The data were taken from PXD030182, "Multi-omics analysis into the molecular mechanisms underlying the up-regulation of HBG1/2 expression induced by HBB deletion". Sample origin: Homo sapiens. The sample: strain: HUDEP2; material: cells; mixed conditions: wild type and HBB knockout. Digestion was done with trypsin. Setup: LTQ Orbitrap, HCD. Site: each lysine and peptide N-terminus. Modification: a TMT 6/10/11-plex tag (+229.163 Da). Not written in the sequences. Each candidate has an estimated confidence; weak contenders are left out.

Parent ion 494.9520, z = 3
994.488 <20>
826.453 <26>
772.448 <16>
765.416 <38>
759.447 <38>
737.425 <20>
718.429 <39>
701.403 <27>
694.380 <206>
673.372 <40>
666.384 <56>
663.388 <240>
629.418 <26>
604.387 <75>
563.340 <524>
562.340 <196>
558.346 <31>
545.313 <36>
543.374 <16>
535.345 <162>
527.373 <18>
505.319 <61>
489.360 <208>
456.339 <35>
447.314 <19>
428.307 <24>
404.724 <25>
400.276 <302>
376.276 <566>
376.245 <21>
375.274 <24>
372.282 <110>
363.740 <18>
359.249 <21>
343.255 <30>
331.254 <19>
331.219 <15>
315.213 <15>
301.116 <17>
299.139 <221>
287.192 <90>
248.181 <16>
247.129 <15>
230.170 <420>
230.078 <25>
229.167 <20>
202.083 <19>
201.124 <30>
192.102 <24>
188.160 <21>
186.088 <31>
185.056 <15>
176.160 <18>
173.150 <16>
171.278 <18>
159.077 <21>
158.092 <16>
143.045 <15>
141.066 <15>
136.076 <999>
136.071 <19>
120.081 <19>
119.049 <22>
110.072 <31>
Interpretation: GLYMANDLK - 0.99
Modifications: only the fixed ones | Monoisotopic mass: 1481.8318 Da | Precursor mass error: +1.6 ppm | Share of listed intensity explained: 72% | Measured neutral mass: 1481.834 Da | Order not shown by the fragments: none
Ion assignments:
immonium Y	136.076
int AN-CO	158.092
int AN	186.088
int ND-CO	202.083
int ND	230.078
tag ion	230.170
b1	287.192
int AND	301.116
y1-NH3	359.249
a2	372.282
y1	376.276
b2	400.276
y2	489.360
a3	535.345
b3	563.340
y3	604.387
a4	666.384
b4	694.380
y4-NH3	701.403
y4	718.429
a5	737.425
b5	765.416
y5-NH3	772.448
b7	994.488